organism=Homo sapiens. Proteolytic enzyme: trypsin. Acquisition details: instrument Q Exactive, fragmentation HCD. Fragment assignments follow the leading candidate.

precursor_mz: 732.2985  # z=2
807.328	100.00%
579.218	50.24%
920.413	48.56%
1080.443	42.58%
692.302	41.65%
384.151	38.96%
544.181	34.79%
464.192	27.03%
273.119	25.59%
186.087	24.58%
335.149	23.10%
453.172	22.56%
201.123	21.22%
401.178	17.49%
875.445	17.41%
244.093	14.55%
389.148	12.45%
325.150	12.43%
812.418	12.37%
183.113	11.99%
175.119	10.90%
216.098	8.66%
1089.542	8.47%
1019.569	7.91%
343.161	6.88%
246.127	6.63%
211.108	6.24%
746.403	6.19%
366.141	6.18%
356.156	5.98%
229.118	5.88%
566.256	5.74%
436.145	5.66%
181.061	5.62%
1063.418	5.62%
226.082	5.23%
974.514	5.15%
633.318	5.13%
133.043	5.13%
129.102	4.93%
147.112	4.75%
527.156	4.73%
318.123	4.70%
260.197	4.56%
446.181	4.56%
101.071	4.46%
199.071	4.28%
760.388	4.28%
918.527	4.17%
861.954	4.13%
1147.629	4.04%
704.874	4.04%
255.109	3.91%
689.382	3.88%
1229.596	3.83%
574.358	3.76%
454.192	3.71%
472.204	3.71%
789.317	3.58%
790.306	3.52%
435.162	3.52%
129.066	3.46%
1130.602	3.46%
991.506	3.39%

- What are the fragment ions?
  y6 807.328; y4 579.218; y7 920.413; y8 1080.443; y5 692.302; b4 384.151; b5 544.181; y3 464.192; internal-SGQ 273.119; internal-GQ 186.087; y2 335.149; internal-LD-CO 201.123; internal-C[Carbamidomethyl]LD 389.148; y1 175.119; b4-H2O 366.141; a4 356.156; internal-LD 229.118; b2-H2O 181.061; y8-NH3 1063.418; imm(C(cam)) 133.043; b5-NH3 527.156; y2-NH3 318.123; y3-H2O 446.181; imm(Q) 101.071; b2 199.071; internal-SGQ-H2O 255.109; y6-H2O 789.317; y6-NH3 790.306

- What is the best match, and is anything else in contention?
  [Gln->pyro-Glu]-QSGQC[Carbamidomethyl]LDIDEC[Carbamidomethyl]R (high)

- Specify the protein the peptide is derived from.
  Fibulin-5 (FBLN5, Q9UBX5), residues 36 to 47.

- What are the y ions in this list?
  y1, y2, y3, y4, y5, y6, y7 and y8.

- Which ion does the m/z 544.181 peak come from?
  m/z 544.181: b5, the first 5 residues (QSGQC), charge 1+.